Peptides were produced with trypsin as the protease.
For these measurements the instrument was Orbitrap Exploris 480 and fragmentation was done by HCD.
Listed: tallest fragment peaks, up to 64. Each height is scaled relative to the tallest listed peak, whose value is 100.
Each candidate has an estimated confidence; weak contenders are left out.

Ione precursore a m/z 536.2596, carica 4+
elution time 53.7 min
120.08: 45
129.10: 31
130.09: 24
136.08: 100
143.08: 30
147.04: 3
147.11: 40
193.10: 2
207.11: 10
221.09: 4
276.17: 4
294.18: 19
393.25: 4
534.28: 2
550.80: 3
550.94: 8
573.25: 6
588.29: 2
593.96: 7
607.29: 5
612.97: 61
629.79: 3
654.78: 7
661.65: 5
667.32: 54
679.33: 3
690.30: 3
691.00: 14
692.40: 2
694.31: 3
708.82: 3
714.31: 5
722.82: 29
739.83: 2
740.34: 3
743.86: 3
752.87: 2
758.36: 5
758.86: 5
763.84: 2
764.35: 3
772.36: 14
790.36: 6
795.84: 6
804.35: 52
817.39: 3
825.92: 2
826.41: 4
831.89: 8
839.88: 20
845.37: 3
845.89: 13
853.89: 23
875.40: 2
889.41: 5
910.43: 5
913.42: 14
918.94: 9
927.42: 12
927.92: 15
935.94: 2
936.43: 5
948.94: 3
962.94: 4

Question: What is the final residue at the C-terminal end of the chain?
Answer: K, lysine.

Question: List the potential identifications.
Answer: AAYGEFC(+57.02)SRHRDAVEVFK
Match confidence: secure, 99%
Runners-up: -

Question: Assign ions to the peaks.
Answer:
y1: 147.11
y2: 294.18
y3: 393.25
y6: 692.40
y9^2+: 550.80
y13^2+: 825.92
y13^3+: 550.94
y14^3+: 593.96
y15^2+: 918.94
y15^3+: 612.97
y16^3+: 667.32
y17^3+: 691.00
b2: 143.08
y1-18: 129.10
y1-17: 130.09
y2-18: 276.17
y13-17^2+: 817.39
y15-17^2+: 910.43
int. YG-28: 193.10
int. YG: 221.09
F immonium: 120.08
Y immonium: 136.08
y13^2+ 13C: 826.41

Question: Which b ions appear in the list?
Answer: b2.

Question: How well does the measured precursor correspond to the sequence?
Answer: The theoretical value, m/z 536.2601, yields a relative error of -0.9 ppm.

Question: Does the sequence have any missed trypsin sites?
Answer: 2 left uncut: after R9 and R11.

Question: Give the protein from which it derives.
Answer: Rho guanine nucleotide exchange factor 28 (LOC113495890, A0A7E5VQY6), residues 589 to 606.